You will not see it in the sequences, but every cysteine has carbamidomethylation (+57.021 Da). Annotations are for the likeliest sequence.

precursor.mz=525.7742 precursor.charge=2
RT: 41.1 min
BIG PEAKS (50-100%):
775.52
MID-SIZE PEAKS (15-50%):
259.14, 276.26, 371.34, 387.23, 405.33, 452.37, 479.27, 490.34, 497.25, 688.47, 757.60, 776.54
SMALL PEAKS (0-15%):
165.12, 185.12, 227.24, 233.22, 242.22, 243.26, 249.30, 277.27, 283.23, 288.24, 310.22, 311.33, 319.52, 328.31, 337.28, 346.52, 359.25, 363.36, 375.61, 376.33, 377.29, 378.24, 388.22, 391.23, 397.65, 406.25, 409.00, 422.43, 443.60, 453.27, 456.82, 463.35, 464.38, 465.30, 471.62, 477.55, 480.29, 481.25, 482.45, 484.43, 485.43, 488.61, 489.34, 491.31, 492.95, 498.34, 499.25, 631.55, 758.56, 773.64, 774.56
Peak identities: {"185.12": "y1", "259.14": "b2-NH3", "276.26": "b2", "363.36": "b3", "371.34": "y2", "452.37": "y7(2+)", "484.43": "y3", "631.55": "y4", "688.47": "y5", "775.52": "y6", "776.54": "y6 13C"}
Call: FQSGFIWR(+10)
Reliability: secure
Modifications: a heavy SILAC label on R8 | Calculated mass: 1049.5322 Da | Bonds covered: 7 of 7 | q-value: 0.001 | Source protein: Probable mannosyltransferase KTR3 (KTR3, P38130) | Residues: 192-199

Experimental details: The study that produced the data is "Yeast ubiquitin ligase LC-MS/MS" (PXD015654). The biological source of the sample is Saccharomyces cerevisiae. Recorded for this sample: material: cells; medium: synthetic complete medium (SILAC light/heavy); time: early logarithmic phase. Enzyme used for proteolysis: trypsin. For these measurements the instrument was LTQ Orbitrap Velos and fragmentation was done by CID. Fragments were measured at unit resolution, so match them within 0.5 m/z.